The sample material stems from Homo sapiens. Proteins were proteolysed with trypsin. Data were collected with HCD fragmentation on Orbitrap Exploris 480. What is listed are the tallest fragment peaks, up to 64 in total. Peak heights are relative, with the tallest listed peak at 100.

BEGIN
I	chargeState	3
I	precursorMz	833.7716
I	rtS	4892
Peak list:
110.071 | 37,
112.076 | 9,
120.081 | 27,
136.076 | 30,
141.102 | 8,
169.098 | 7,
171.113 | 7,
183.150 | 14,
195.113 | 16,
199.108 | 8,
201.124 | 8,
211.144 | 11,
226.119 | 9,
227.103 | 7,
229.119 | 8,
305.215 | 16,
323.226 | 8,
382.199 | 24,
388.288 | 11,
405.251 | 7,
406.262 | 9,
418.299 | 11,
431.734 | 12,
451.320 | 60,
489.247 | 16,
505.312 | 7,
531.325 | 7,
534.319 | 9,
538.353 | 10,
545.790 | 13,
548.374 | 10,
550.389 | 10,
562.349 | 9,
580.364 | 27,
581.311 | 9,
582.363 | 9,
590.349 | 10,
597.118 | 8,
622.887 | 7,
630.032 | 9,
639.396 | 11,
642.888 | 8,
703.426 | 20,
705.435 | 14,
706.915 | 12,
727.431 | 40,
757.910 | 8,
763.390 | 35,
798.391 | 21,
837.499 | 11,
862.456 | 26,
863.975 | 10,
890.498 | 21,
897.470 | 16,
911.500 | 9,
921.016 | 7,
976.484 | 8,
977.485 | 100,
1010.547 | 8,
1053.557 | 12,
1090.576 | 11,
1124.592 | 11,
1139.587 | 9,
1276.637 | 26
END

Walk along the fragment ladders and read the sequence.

Precursor (3+) at m/z 833.7716: neutral mass 2498.293 Da.

y series, reading in from the C-terminus, initial value water plus a proton (19.018):
y1 451.320: +432.302 = K(+304.21)
y2 580.364: +129.044 = E
y3 727.431: +147.067 = F
y4 890.498: +163.067 = Y
y5 1053.557: +163.059 = Y
y6 1124.592: +71.035 = A
MH+ exceeds the last y ion by 1374.71, corresponding to a gap that this step does not resolve

b-ion series, N-terminus onward, starting at 1.007 (a proton):
b1 406.262: +405.255 = T with the terminal +304.21
b2 534.319: +128.057 = Q
b4 763.390: +229.071 = a gap that may be D + N (this step gives no order)
b5 862.456: +99.066 = V
b6 977.485: +115.029 = D
b7 1090.576: +113.091 = L/I
b? 1276.637: +186.061 = a gap that may be W, or A + D, or E + G (this step gives no order)

Across the two ladders, b 1276.637 to the complement of y 1124.592: 99.08 = V

Partial sequence: [TMTpro]-TQ{229.071}VDL{186.061}VAYYFEK[TMTpro]. L stands for leucine or isoleucine, which have the same mass.

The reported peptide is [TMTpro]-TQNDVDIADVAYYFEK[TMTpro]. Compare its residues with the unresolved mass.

ND weighs 229.070, for the gap of 229.071.
AD weighs 186.064, for the gap of 186.061.
Its calculated mass is 2498.283 Da, and the precursor gives 2498.293.

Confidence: 99%
Annotated peaks: immonium F 120.081, immonium Y 136.076, int. VA 171.113, int. DI-CO 201.124, int. DI 229.119, cleaved tag 305.215, b1 406.262, y1 451.320, b2 534.319, y2-H2O 562.349, y2 580.364, y3 727.431, b4 763.390, b5 862.456, y4 890.498, b6 977.485, y5 1053.557, b7 1090.576, y6 1124.592, b9 1276.637